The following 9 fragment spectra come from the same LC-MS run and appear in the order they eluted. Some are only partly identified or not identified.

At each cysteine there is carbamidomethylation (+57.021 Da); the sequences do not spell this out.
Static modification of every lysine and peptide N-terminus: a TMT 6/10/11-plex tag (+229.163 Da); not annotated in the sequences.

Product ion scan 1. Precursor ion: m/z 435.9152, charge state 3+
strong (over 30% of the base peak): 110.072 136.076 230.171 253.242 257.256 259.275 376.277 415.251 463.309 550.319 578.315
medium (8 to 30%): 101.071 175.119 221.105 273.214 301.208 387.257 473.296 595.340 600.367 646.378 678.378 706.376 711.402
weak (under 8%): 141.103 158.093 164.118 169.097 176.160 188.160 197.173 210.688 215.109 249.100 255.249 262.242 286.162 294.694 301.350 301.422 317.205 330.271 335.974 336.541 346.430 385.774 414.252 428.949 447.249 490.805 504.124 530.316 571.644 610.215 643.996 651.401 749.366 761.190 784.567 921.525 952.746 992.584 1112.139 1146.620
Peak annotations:
mz,ion
101.071,Imm-Q
110.072,Imm-H
136.076,Imm-Y
230.171,cleaved tag
273.214,a1
301.208,b1
376.277,y1
387.257,a2
415.251,b2
463.309,y2
550.319,a3
578.315,b3
600.367,y3
678.378,a4
706.376,b4
711.402,y4-NH3
Leading candidate: ANYQHSK, 90%
Residues the ladder does not order: none

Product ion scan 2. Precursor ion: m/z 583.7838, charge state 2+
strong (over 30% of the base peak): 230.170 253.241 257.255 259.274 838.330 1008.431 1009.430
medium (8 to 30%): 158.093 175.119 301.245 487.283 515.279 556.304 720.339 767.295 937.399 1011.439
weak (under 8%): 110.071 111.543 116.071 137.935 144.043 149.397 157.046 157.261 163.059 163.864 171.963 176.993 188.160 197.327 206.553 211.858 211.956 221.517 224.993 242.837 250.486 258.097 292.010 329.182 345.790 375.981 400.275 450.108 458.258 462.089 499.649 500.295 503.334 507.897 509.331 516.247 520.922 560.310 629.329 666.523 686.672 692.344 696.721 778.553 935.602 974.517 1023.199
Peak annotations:
mz,ion
158.093,y1-NH3
175.119,y1
230.170,cleaved tag
301.245,a1
400.275,b2
560.310,b3
692.344,a4
720.339,b4
767.295,y7
838.330,y8
Leading candidate: VACCSAGGR, 70%; alternatively other, 30%

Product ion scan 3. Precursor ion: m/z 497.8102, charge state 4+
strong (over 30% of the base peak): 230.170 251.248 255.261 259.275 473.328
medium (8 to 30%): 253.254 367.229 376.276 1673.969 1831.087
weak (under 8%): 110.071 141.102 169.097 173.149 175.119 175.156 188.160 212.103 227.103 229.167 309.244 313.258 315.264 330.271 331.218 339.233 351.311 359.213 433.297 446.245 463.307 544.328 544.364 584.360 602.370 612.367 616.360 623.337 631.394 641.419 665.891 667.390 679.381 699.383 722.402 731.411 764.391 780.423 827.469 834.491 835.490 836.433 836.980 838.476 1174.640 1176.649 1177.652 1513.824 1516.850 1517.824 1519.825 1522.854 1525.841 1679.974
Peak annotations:
mz,ion
230.170,cleaved tag
331.218,a1
359.213,b1
376.276,y1
446.245,b2
473.328,y2
584.360,y3-H2O
602.370,y3
731.411,y4
Leading candidate: ESPKKEEPK, 90%
Residues the ladder does not order: P3-K5

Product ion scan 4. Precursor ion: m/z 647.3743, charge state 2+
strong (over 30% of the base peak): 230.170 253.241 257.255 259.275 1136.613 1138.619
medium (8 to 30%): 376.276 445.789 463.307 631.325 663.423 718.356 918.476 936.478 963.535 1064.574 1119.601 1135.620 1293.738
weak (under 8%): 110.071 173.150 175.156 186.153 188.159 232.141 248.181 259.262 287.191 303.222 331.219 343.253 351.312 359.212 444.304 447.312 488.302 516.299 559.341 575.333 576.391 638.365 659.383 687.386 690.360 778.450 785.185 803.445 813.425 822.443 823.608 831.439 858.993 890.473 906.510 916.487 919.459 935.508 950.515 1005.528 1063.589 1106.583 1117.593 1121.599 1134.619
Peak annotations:
mz,ion
230.170,cleaved tag
303.222,a1
331.219,b1
376.276,y1
463.307,y2
488.302,a3
516.299,b3
576.391,y3
631.325,b4
638.365,precursor-H2O^2
663.423,y4
690.360,a5
718.356,b5
778.450,y5
803.445,a6
813.425,b6-H2O
831.439,b6
890.473,a7
906.510,y6
918.476,b7
963.535,y7
1293.738,precursor
Leading candidate: TGQDSLSK, 98%
Residues the ladder does not order: none

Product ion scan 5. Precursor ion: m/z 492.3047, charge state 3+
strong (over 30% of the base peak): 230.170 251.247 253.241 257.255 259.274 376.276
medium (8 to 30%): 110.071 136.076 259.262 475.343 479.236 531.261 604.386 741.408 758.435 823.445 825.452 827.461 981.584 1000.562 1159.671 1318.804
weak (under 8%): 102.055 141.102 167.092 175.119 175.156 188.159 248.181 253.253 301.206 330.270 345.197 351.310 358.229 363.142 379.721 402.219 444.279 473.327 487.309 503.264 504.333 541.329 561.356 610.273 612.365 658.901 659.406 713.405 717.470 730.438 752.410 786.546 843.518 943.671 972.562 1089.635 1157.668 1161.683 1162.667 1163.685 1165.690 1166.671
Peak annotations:
mz,ion
102.055,Imm-E
230.170,cleaved tag
376.276,y1
379.721,b5^2
475.343,y2
541.329,b3-NH3
604.386,y3
612.365,b4-NH3
717.470,y4
730.438,a5
741.408,b5-NH3
758.435,b5
972.562,a7
1000.562,b7
1089.635,y8
Leading candidate: RTAAEIEVK, 90%
Residues the ladder does not order: T2-E5

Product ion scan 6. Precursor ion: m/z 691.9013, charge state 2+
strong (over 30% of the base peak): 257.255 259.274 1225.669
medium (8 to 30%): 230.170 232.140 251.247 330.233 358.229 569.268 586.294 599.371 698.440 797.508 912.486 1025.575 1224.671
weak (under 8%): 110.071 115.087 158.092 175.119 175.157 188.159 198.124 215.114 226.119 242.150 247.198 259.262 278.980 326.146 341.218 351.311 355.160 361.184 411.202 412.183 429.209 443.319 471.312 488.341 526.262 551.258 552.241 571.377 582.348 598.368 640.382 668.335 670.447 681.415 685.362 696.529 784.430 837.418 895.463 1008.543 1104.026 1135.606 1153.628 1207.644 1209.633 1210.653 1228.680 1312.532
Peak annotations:
mz,ion
158.092,y1-NH3
175.119,y1
230.170,cleaved tag
330.233,a1
341.218,internal LIN
358.229,b1
412.183,internal YFT
443.319,a2
471.312,b2
569.268,y4-NH3
586.294,y4
668.335,y5-NH3
670.447,a4
681.415,b4-NH3
685.362,y5
698.440,b4
797.508,b5
895.463,y7-NH3
912.486,y7
1008.543,y8-NH3
1025.575,y8
Leading candidate: QLINVYFTR, 60%; alternatively other, 40%

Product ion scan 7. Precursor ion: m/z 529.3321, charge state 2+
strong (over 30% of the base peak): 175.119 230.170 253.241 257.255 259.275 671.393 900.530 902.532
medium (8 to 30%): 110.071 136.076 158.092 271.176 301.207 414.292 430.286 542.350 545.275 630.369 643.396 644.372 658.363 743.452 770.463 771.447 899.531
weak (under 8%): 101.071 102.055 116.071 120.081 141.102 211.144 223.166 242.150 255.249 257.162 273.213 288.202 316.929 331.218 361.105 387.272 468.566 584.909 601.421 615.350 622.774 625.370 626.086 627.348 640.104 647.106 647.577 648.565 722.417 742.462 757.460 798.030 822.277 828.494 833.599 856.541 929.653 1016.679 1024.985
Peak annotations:
mz,ion
101.071,Imm-Q
102.055,Imm-E
158.092,y1-NH3
175.119,y1
230.170,cleaved tag
271.176,y2-NH3
273.213,a1
288.202,y2
301.207,b1
387.272,y3
414.292,b2
542.350,b3
627.348,y5-NH3
643.396,a4
644.372,y5
671.393,b4
742.462,a5
757.460,y6
770.463,b5
Leading candidate: ALQEVIR, 90%
Residues the ladder does not order: none

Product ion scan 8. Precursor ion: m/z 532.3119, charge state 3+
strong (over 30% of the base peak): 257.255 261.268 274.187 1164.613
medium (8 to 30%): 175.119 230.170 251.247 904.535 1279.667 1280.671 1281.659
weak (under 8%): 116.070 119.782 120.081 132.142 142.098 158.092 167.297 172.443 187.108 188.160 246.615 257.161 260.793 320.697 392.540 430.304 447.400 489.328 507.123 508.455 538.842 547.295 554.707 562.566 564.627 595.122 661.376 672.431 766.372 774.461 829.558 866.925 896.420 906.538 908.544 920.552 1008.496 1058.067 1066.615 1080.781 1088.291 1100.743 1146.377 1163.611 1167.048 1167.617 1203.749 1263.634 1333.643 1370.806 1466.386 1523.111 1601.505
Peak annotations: no assignments
Leading candidate: none found

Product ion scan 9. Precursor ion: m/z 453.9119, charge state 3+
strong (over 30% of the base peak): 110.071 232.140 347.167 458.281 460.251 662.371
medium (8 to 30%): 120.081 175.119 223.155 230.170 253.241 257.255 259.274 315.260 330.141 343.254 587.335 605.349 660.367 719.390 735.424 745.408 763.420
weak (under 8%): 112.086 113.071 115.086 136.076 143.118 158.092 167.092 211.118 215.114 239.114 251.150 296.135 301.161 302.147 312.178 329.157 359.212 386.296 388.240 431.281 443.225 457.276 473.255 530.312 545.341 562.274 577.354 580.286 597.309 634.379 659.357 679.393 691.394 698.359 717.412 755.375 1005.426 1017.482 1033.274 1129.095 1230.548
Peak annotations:
mz,ion
110.071,Imm-H
112.086,Imm-R-NH3
136.076,Imm-Y
158.092,y1-NH3
175.119,y1
215.114,y2-NH3
230.170,cleaved tag
232.140,y2
443.225,y4-NH3
460.251,y4
577.354,b3
580.286,y5-NH3
597.309,y5
634.379,b4
735.424,a5
745.408,b5-H2O
763.420,b5
Leading candidate: AYLGEHEVGR, 80%; alternatively other, 20%

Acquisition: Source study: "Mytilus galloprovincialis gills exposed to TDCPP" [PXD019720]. Derived from Mytilus galloprovincialis. Sample details: run type: fraction series; material: gills; mixed conditions: control, solvent control (acetone) and TDCPP 10 µg/L at 7 and 28 days; extract: high pH reversed-phase peptide fraction; fraction: fraction 4. The digestion used trypsin. The instrument was LTQ Orbitrap Elite.